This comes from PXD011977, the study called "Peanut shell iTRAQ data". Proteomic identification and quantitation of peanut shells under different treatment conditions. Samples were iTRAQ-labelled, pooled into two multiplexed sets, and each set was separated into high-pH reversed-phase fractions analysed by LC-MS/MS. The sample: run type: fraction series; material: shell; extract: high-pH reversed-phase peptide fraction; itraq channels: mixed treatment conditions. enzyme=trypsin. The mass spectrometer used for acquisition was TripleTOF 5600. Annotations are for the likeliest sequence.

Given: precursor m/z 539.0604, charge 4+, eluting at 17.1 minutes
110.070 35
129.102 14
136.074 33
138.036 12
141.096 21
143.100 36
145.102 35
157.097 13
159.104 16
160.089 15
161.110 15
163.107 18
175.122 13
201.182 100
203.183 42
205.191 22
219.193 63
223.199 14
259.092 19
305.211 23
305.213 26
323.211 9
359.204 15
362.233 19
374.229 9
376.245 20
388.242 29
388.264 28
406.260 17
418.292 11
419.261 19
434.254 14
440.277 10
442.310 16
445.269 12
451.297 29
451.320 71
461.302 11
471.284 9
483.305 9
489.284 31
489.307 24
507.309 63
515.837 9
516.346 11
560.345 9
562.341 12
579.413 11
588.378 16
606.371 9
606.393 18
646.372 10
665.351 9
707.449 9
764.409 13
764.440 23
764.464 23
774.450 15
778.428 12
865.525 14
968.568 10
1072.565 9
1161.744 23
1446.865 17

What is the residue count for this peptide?
11 residues in total.

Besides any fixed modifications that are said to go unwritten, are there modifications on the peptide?
Yes, it carries an iTRAQ 8-plex tag on the N-terminus, an iTRAQ 8-plex tag on K10 and an iTRAQ 8-plex tag on K11.

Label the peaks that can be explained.
ion	m/z
y1	451.320
y2(2+)	442.310
y3(2+)	515.837
y4	1161.744
y7	1446.865
y8(2+)	774.450
b1	406.260
b2	507.309
b3	606.371
b5	764.440
y10-18(2+)	865.525
tag ion	305.211

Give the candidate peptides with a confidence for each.
  [+304.2054]-TTVTGVEMFK[+304.2054]K[+304.2054] (very strong, 99%)

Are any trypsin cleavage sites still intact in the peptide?
1 left uncut: after K10.

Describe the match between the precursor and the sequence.
theoretical_mz=539.0746; error=-26.4 ppm.

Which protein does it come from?
Elongation factor Tu (Ahy_B06g080075, A0A444YGW9), residues 314 to 324 (other genes whose proteins hold it: 2).

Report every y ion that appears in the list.
y1, y2, y3, y4, y7 and y8.